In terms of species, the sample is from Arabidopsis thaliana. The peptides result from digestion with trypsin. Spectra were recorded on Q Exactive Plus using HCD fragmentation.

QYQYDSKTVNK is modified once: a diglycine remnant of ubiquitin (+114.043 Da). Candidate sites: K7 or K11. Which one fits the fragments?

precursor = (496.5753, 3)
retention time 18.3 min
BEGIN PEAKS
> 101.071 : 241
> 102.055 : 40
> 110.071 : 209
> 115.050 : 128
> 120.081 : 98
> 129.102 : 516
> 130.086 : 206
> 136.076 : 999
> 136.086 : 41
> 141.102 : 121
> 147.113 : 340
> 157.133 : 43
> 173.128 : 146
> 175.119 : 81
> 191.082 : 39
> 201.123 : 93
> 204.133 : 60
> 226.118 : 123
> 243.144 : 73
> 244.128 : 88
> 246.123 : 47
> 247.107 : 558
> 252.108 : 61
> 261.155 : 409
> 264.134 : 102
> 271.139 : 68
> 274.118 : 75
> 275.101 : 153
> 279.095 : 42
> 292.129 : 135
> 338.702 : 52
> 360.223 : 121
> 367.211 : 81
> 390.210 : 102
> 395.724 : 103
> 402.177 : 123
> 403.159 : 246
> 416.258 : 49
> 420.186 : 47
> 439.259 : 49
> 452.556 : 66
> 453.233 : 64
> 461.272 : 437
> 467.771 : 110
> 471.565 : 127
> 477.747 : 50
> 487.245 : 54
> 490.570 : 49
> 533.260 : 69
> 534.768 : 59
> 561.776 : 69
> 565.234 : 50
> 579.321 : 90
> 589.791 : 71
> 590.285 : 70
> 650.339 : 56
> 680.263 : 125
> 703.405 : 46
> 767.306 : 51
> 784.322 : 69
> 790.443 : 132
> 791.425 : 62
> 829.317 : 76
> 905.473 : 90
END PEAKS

The ions y(1)+ at 147.113, y(3)+ at 360.223 and y(4)+ at 461.272 fit K7 and not K11. K7 bears the modification, and the peptide is QYQYDSK(gg)TVNK.

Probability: 99%
Annotation:
  101.071 a(1)+
  129.102 y(1)-H2O+
  130.086 y(1)-NH3+
  136.076 imm. Y
  147.113 y(1)+
  173.128 internal TV-CO
  201.123 internal TV
  243.144 y(2)-H2O+
  244.128 y(2)-NH3+
  261.155 y(2)+
  264.134 a(2)+
  274.118 b(2)-H2O+
  275.101 b(2)-NH3+
  279.095 internal YD
  292.129 b(2)+
  360.223 y(3)+
  395.724 y(6)++
  402.177 b(3)-H2O+
  403.159 b(3)-NH3+
  420.186 b(3)+
  453.233 y(7)++
  461.272 y(4)+
  490.570 prec-H2O+++
  534.768 y(8)++
  565.234 b(4)-H2O+
  589.791 y(9)-H2O++
  590.285 y(9)-NH3++
  680.263 b(5)-H2O+
  703.405 y(5)+
  767.306 b(6)-H2O+
  790.443 y(6)+
  905.473 y(7)+